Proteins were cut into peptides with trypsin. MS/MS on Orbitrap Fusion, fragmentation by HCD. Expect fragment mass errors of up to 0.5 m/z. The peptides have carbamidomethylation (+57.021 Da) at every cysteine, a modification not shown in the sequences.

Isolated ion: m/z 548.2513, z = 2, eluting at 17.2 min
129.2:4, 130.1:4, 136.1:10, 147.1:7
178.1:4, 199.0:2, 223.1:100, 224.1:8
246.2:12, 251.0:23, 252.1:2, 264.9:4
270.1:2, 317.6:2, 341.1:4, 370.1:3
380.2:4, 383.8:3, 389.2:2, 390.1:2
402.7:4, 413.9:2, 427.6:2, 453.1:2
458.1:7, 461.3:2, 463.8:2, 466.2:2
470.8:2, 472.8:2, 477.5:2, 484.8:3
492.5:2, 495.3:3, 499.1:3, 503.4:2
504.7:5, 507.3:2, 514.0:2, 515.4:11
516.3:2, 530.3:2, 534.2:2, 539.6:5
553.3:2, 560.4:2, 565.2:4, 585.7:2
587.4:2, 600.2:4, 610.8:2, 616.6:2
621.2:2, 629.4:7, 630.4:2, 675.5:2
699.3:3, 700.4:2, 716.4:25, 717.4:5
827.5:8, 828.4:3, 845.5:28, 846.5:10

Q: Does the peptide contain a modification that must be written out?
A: Nope.

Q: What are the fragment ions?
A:
147.1  y1
246.2  y2
515.4  y5
629.4  y6
716.4  y7
845.5  y8
251.0  b2
380.2  b3
129.2  y1-H2O
130.1  y1-NH3
699.3  y7-NH3
827.5  y8-H2O
621.2  b6-NH3
223.1  a2
136.1  immonium Y
516.3  y5 isotope
630.4  y6 isotope
846.5  y8 isotope

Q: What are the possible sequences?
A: SYESNGPDVK 0.99